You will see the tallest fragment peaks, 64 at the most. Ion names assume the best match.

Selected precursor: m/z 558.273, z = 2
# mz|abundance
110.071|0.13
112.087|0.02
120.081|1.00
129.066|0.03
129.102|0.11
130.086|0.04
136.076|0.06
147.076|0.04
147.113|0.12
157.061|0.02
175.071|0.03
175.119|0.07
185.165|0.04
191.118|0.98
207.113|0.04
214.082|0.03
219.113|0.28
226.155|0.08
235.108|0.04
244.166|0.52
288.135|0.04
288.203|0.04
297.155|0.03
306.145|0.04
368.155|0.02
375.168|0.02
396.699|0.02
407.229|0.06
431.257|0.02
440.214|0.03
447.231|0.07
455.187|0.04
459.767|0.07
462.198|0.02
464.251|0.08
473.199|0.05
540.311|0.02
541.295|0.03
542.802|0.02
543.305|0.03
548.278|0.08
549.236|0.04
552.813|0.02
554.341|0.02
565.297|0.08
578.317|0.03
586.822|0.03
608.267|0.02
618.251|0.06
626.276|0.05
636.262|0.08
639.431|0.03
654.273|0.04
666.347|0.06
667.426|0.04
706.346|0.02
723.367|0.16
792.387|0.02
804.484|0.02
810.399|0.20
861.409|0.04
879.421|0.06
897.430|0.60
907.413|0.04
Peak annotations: 147.113 [y1+ +K], 244.166 [y2+ +P], 407.229 [y3+ +Y], 464.251 [y4+ +G], 565.297 [y5+ +T], 666.347 [y6+ +T], 723.367 [y7+ +G], 810.399 [y8+ +S], 897.430 [y9+ +S], 219.113 [b2+ +AF], 306.145 [b3+ +S], 129.102 [y1-H2O+], 130.086 [y1-NH3+], 226.155 [y2-H2O+], 706.346 [y7-NH3+], 792.387 [y8-H2O+], 396.699 [y8-H2O++], 879.421 [y9-H2O+], 440.214 [y9-H2O++], 288.135 [b3-H2O+], 375.168 [b4-H2O+], 191.118 [a2+], 147.076 [internal SS-CO], 157.061 [internal SS-H2O], 175.071 [internal SS], 207.113 [internal FS-CO], 235.108 [internal FS], 120.081 [immonium F], 136.076 [immonium Y]
Assignment: AFSSGTTGYPK
Estimated confidence: 99%
PTMs: none; Formula: C50H74N12O17; Share of listed intensity explained: 77%; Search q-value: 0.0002; Taxon: Dehalobacter restrictus; Precursor neutral mass: 1114.531 Da; Residues the ladder does not order: A1-F2

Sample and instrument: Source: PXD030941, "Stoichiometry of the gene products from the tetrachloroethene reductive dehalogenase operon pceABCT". The sample under study is from Dehalobacter restrictus. The sample was digested using trypsin. Setup: Orbitrap Exploris 480, HCD.